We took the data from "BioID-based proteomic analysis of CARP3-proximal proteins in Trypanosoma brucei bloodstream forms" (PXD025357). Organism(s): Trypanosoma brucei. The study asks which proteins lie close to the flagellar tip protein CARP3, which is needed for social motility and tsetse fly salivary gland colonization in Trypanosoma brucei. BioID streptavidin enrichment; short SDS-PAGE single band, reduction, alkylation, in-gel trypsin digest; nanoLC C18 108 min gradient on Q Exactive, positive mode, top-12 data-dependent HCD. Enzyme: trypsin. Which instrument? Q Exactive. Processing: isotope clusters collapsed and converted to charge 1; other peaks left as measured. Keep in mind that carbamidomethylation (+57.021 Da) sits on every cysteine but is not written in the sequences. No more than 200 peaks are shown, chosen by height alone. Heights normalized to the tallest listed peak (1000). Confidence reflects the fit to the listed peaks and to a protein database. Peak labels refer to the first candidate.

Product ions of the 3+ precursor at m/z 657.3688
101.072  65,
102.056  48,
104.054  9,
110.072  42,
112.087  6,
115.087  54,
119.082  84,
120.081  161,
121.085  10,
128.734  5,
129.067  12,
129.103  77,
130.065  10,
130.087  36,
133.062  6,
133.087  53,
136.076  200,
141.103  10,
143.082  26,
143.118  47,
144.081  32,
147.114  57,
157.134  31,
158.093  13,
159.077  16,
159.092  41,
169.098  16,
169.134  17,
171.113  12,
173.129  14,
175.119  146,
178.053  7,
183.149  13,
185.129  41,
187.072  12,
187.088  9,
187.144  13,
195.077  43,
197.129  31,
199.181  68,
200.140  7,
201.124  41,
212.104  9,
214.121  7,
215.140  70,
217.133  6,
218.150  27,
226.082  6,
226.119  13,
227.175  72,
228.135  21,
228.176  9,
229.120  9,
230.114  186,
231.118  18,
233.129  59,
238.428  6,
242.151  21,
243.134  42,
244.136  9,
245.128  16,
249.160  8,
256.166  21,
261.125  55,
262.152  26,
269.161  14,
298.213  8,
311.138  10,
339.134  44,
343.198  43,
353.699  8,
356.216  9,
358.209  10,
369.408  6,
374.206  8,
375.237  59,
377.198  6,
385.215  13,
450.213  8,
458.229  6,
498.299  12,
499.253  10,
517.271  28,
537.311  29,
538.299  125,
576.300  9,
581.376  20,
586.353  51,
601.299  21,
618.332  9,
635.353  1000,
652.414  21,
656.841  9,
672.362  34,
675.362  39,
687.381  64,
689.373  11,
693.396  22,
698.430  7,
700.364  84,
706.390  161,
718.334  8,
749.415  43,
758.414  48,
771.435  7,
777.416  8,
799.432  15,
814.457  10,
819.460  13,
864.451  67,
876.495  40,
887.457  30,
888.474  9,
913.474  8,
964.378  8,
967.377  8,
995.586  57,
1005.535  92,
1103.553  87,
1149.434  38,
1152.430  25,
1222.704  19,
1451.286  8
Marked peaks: y_1 +K (147.114), y_2 +A (218.150), y_5 +HLI (581.376), y_6 +A (652.414), y_9 +TEL (995.586), y_9²⁺ (498.299), y_12 +GGI (1222.704), y_13²⁺ +Y (693.396), y_15²⁺ +LE (814.457), b_2 +TQ (230.114), b_3 +I (343.198), y_1-H2O (129.103), y_1-NH3 (130.087), y_2-H2O (200.140), y_2-NH3 (201.124), b_2-H2O (212.104), Imm-Q (101.072), Imm-E (102.056), Imm-H (110.072), Imm-Y (136.076), b_2+i (231.118)
Likeliest peptide: TQILEYGGITELAHLIAK 99%
PTMs: none
Formula: C90H148N22O27
Calculated mass: 1969.0884 Da
Mass error: -2.0 ppm
Protein: Armadillo/beta-catenin-like repeat (Tb10.61.2450, Q388H0)
Protein positions: 617-634
Taxon: Trypanosoma brucei
Residues the ladder does not order: T1-Q2, L4-E5, G7-I9, T10-L12, H14-I16